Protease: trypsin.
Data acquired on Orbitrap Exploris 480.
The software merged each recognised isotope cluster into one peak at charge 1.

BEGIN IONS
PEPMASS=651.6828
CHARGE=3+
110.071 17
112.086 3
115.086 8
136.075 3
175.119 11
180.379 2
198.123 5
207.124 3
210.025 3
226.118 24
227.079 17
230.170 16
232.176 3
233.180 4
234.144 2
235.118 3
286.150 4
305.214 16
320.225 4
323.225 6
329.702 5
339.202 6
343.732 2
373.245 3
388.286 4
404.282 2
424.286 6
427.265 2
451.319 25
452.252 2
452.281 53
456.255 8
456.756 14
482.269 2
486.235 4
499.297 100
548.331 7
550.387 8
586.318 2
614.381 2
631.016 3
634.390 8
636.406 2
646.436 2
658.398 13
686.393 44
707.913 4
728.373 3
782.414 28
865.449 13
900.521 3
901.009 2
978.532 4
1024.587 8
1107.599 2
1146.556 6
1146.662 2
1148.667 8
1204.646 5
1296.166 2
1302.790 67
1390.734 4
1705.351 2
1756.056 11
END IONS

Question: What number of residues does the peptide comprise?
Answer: A total of 14 residues.

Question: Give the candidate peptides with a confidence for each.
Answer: [TMTpro]-FPHPQLM[Oxidation]PADPVQR
Posterior probability: 99%
Not ruled out: none

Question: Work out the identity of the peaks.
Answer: 499.297: y4, 452.281: b1, 686.393: b3, 782.414: y7, 226.118: internal PQ, 110.071: imm. H, 305.214: whole tag, 865.449: y8-CH4SO, 658.398: a3, 175.119: y1, 1024.587: b6, 456.255: b5++, 339.202: internal PQL, 424.286: a1, 198.123: internal PQ-CO, 1390.734: b10-CH4SO, 486.235: internal PQLM[Oxidation], 286.150: y2-NH3, 978.532: y9-CH4SO, 235.118: internal PH, 112.086: imm. R-NH3, 207.124: internal PH-CO, 482.269: y4-NH3, 586.318: b7++

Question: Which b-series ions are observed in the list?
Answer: b1, b3, b5, b6 and b7.